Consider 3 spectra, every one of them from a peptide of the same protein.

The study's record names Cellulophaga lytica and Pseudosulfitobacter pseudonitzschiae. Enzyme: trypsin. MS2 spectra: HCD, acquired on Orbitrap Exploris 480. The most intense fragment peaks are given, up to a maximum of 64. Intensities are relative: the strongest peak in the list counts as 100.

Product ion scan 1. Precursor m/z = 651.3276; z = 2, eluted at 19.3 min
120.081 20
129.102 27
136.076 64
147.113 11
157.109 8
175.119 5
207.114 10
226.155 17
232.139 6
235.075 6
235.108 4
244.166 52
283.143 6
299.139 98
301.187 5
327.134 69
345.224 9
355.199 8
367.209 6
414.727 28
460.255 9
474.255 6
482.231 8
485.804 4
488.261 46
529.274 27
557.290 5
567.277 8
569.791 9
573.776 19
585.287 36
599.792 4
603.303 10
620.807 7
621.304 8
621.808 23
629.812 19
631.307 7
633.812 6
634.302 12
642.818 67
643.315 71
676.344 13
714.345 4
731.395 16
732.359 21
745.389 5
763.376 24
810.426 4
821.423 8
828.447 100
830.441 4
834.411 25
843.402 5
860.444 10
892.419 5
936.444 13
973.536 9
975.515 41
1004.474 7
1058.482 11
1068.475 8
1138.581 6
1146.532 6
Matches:
1. YYFPKETEPK	confident, 99%
Peak identities:
m/z 120.081: immonium F
m/z 129.102: y1-H2O
m/z 136.076: immonium Y
m/z 147.113: y1
m/z 226.155: y2-H2O
m/z 244.166: y2
m/z 299.139: a2
m/z 327.134: b2
m/z 355.199: y3-H2O
m/z 414.727: y7++
m/z 474.255: y4
m/z 488.261: y8++
m/z 569.791: y9++
m/z 585.287: y5-H2O
m/z 603.303: y5
m/z 731.395: y6
m/z 828.447: y7
m/z 975.515: y8
m/z 1058.482: b8
m/z 1138.581: y9

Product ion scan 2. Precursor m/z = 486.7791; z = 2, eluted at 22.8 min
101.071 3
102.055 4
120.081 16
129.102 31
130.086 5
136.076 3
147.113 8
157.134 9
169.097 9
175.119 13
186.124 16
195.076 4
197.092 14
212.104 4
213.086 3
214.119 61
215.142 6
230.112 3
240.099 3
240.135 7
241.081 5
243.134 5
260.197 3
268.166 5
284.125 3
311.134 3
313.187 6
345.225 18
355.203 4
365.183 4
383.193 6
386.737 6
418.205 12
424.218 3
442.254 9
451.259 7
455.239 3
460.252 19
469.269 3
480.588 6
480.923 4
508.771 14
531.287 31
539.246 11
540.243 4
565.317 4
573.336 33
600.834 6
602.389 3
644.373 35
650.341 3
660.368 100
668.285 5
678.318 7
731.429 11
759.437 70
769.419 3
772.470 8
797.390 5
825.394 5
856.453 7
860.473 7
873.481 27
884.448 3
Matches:
1. VNVSLDVAR	confident, 99%
Peak identities:
m/z 175.119: y1
m/z 186.124: a2
m/z 197.092: b2-NH3
m/z 214.119: b2
m/z 313.187: b3
m/z 345.225: y3
m/z 383.193: b4-NH3
m/z 460.252: y4
m/z 573.336: y5
m/z 660.368: y6
m/z 759.437: y7
m/z 856.453: y8-NH3
m/z 873.481: y8

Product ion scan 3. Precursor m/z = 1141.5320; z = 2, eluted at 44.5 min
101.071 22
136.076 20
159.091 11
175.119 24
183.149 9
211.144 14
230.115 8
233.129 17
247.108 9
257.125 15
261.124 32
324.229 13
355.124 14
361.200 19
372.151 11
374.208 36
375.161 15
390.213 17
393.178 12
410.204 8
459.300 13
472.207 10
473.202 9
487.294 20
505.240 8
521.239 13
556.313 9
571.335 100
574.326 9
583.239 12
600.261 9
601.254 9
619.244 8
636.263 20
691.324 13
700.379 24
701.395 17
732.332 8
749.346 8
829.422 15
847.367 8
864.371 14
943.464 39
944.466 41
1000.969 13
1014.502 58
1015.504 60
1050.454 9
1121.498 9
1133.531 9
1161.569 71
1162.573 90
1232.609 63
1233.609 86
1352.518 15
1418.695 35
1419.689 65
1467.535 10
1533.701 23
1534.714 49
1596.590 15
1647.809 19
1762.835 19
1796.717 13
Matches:
1. YTQQDLDWAFANEEPIWR	confident, 99%
Peak identities:
m/z 101.071: immonium Q
m/z 136.076: immonium Y
m/z 159.091: immonium W
m/z 175.119: y1
m/z 183.149: int PI-CO
m/z 211.144: int PI
m/z 230.115: int TQ
m/z 247.108: b2-H2O
m/z 257.125: int QQ
m/z 361.200: y2
m/z 372.151: int QQD
m/z 393.178: b3
m/z 472.207: int QDLD
m/z 473.202: int TQQD
m/z 521.239: b4
m/z 571.335: y4
m/z 636.263: b5
m/z 700.379: y5
m/z 749.346: b6
m/z 829.422: y6
m/z 864.371: b7
m/z 943.464: y7
m/z 944.466: y7 isotope
m/z 1000.969: y16-NH3++
m/z 1014.502: y8
m/z 1015.504: y8 isotope
m/z 1050.454: b8
m/z 1121.498: b9
m/z 1161.569: y9
m/z 1162.573: y9 isotope
m/z 1232.609: y10
m/z 1233.609: y10 isotope
m/z 1418.695: y11
m/z 1533.701: y12
Likely interfering peptide: YPIISIEDGMDENDWDGWK (2+), giving b2 261.124, b3 374.208, y3 390.213, b4 487.294, y4 505.240, b5 574.326, y5 691.324, y11 1352.518, y13 1596.590, y15 1796.717

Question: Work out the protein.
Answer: Gliding motility-associated lipoprotein GldB (Celly_2006, F0RDR7, Cellulophaga lytica).

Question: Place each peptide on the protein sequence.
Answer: VNVSLDVAR (31-39), YYFPKETEPK (111-120), YTQQDLDWAFANEEPIWR (223-240).

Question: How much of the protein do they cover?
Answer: Residues covered: 37; residues in the protein: 321; coverage: 12%.